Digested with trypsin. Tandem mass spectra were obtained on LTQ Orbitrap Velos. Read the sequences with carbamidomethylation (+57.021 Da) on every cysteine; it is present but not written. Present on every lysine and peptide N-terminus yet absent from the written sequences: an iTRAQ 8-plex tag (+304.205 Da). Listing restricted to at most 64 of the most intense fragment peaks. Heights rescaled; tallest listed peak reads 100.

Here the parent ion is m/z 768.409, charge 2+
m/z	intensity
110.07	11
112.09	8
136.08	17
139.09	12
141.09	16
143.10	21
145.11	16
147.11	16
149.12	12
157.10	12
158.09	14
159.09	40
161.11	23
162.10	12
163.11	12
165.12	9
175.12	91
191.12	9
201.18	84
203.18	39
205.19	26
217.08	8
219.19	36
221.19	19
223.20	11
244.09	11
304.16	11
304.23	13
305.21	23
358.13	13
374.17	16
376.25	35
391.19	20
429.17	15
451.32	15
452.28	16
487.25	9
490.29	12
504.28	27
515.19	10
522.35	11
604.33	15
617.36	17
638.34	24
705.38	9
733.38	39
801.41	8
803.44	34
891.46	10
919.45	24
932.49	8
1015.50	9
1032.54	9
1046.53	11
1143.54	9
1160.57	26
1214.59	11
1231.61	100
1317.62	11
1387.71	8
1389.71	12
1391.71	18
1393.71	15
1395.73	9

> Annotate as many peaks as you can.
175.12 [y1 +R], 304.16 [y2 +E], 391.19 [y3 +S], 504.28 [y4 +L], 617.36 [y5 +I], 803.44 [y6 +W], 932.49 [y7 +E], 1046.53 [y8 +N], 1160.57 [y9 +N], 376.25 [b1 +A], 490.29 [b2 +N], 604.33 [b3 +N], 733.38 [b4 +E], 919.45 [b5 +W], 1032.54 [b6 +I], 158.09 [y1-NH3], 374.17 [y3-NH3], 487.25 [y4-NH3], 1143.54 [y9-NH3], 1015.50 [b6-NH3], 705.38 [a4], 891.46 [a5], 358.13 [internal NNE], 112.09 [imm R-NH3], 159.09 [imm W]

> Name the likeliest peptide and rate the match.
ANNEWILSER
Match confidence: 99%

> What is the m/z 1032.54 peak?
The m/z 1032.54 peak is b6, meaning the first 6 residues (ANNEWI), charge 1+.

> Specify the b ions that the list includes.
b1, b2, b3, b4, b5 and b6.

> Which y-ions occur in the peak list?
y1, y2, y3, y4, y5, y6, y7, y8 and y9.